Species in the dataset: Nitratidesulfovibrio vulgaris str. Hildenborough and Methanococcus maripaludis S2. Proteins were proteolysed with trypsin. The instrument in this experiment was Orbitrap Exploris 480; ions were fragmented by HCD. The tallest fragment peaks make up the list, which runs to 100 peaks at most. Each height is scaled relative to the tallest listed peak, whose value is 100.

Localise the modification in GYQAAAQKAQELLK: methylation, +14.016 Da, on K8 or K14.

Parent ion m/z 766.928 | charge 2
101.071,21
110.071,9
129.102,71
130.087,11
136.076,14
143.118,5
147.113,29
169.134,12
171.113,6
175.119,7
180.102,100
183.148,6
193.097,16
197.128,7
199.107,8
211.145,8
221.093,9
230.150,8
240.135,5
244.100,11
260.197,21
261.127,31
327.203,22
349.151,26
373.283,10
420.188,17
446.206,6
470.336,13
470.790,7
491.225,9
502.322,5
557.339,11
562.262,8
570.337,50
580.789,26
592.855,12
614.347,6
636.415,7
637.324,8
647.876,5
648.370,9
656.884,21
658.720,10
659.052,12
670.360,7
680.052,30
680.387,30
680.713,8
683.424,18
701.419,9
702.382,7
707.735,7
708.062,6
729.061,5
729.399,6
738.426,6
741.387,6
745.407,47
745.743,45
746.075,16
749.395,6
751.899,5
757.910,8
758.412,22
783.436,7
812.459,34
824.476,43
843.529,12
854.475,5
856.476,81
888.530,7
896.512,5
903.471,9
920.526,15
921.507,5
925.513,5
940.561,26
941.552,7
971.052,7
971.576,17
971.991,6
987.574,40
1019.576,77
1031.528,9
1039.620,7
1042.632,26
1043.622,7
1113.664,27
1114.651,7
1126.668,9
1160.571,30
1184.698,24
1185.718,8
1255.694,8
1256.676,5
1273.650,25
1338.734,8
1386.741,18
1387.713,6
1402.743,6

It is on K8, making the peptide GYQAAAQK[+14.0157]AQELLK. The fragment evidence, y1+ at 147.113, b11++ at 580.789 and b11+ at 1160.571, agrees with K8 but not with K14.

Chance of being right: 0.90
Ion assignments:
Q immonium 101.071
y1-H2O+ 129.102
y1-NH3+ 130.087
Y immonium 136.076
y1+ 147.113
a2+ 193.097
b2+ 221.093
y2+ 260.197
b3+ 349.151
y3+ 373.283
b4+ 420.188
b5+ 491.225
y4+ 502.322
y10++ 557.339
b6+ 562.262
b11++ 580.789
y11++ 592.855
y12-H2O++ 647.876
y12-NH3++ 648.370
y12++ 656.884
y6+ 701.419
precursor-NH3++ 758.412
y7+ 843.529
b9+ 903.471
b10+ 1031.528
y9+ 1042.632
y10+ 1113.664
b11+ 1160.571
y11+ 1184.698
b12+ 1273.650
b13+ 1386.741